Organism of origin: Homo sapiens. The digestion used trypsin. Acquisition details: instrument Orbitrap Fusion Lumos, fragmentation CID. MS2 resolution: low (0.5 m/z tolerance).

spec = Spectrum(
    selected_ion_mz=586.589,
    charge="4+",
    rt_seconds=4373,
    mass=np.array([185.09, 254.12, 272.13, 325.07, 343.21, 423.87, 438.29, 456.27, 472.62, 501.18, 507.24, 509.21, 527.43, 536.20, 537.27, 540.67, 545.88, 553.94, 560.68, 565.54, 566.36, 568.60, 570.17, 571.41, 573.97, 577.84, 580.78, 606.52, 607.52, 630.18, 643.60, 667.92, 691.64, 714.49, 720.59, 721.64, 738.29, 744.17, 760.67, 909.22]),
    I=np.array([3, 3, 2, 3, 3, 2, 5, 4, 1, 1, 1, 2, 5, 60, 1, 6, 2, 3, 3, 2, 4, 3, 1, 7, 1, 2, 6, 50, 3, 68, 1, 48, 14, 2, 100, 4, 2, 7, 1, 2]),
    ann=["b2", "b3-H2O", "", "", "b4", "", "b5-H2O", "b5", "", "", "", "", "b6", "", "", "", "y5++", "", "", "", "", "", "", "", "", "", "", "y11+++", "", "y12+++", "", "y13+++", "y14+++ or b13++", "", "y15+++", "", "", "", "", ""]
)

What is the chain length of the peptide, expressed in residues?
It contains 17 residues.

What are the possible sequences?
1. LASALAPSIYEHEDIK[TMT6plex]K[TMT6plex] (very high)

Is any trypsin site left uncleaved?
n = 1; after K16.

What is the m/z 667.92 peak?
Peak at m/z 667.92, assigned y13+++: the last 13 residues (LAPSIYEHEDIKK), charge 3+.

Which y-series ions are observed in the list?
y5, y11, y12, y13 and y15.